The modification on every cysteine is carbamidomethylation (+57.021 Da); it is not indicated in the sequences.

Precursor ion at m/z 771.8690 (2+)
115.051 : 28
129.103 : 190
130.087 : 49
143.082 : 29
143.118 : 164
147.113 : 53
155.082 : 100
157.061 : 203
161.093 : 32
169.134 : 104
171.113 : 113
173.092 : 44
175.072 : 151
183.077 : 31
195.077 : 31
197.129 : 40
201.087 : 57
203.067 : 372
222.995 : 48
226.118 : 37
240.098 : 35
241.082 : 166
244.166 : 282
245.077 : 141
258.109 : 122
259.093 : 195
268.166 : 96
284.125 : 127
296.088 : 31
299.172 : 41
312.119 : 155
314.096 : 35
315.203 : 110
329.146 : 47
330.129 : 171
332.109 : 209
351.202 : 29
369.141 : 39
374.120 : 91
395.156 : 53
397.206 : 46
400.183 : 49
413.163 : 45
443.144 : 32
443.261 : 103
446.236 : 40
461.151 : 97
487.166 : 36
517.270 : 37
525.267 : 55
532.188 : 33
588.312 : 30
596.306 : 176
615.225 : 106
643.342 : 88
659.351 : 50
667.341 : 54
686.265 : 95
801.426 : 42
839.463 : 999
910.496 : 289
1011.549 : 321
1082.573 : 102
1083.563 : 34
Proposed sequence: SDEEATAPVAEQAPK - 0.99
Molecular formula: C64H103N17O27; Theoretical neutral mass: 1541.7209 Da; Error: +1.6 ppm; Intensity explained: 83%; Bonds covered: 11 of 14; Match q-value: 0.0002; Residues whose order the peaks leave open: S1-D2, P8-V9, A10-E11
Identified fragments: 839.46 is y8, 203.07 is b2, 1011.55 is y10, 910.50 is y9, 244.17 is y2, 332.11 is b3, 259.09 is internal EE, 129.10 is y1-H2O, 596.31 is internal PVAEQA, 330.13 is internal EEA, 241.08 is internal EE-H2O, 143.12 is internal VA-CO, 312.12 is internal EEA-H2O, 175.07 is a2, 245.08 is internal DE, 258.11 is internal EQ, 171.11 is internal VA, 315.20 is y3, 615.23 is b6-H2O, 169.13 is internal PV-CO, 443.26 is y4, 155.08 is internal AT-H2O, 461.15 is b4, 268.17 is internal APV, 686.27 is b7-H2O, 374.12 is internal DEE, 643.34 is y6, 201.09 is internal EA, 525.27 is internal PVAEQ, 147.11 is y1, 130.09 is y1-NH3, 400.18 is internal AEQA, 329.15 is internal AEQ, 397.21 is internal PVAE, 173.09 is internal AT, 197.13 is internal PV, 314.10 is b3-H2O, 240.10 is internal EQ-H2O, 532.19 is b5, 443.14 is b4-H2O, 183.08 is internal EA-H2O

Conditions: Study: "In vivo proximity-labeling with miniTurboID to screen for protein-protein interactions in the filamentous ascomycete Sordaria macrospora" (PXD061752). The biological source of the sample is Sordaria macrospora. Sample conditions: material: mycelium, biotin affinity-enriched proteins; medium: Biomalt maize medium. enzyme=trypsin. Tandem mass spectra were obtained on Q Exactive HF. Fragment m/z values are singly charged equivalents where a charge could be assigned, and as recorded otherwise.